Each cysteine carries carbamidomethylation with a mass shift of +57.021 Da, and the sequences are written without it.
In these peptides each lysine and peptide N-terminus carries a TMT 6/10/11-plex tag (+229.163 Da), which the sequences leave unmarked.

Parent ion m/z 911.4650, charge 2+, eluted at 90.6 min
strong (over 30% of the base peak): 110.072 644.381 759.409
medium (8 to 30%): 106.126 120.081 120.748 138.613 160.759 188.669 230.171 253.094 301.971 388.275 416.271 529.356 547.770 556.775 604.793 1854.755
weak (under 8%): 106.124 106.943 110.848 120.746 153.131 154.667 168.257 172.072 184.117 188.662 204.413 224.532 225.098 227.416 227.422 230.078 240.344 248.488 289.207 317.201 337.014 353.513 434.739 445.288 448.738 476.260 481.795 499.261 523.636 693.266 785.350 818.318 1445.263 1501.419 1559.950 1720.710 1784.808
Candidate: SVLDDHTDNFAIVF - confident, 99%
Calculated monoisotopic mass: 1820.9148 Da; Explained intensity: 60%; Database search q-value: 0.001; Protein match: V-type proton ATPase subunit B (Vha55, P31409); Taxon: Drosophila melanogaster; Measured neutral mass: 1820.915 Da; Stretches of unproven order: H6-T7, N9-F14
Fragment annotation:
| m/z | ion |
|---|---|
| 110.072 | imm. H |
| 120.081 | imm. F |
| 225.098 | int. DH-CO |
| 230.078 | int. DN |
| 230.171 | cleaved tag |
| 253.094 | int. DH |
| 289.207 | a_1 |
| 317.201 | b_1 |
| 388.275 | a_2 |
| 416.271 | b_2 |
| 499.261 | b_7²⁺ |
| 529.356 | b_3 |
| 547.770 | b_8-H2O²⁺ |
| 556.775 | b_8²⁺ |
| 604.793 | b_9-H2O²⁺ |
| 644.381 | b_4 |
| 759.409 | b_5 |

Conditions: Species of origin: Drosophila melanogaster. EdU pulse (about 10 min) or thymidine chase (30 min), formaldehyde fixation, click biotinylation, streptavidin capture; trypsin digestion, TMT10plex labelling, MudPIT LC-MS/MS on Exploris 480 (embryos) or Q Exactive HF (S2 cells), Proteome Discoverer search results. The sample: material: whole embryos; time: 3-5 h after egg laying (post-MZT); extract: iPOND streptavidin pull-down of EdU-labelled nascent chromatin; multiplexed conditions: EdU pulse and thymidine chase replicates. Digestion enzyme: trypsin. Fragmentation by HCD.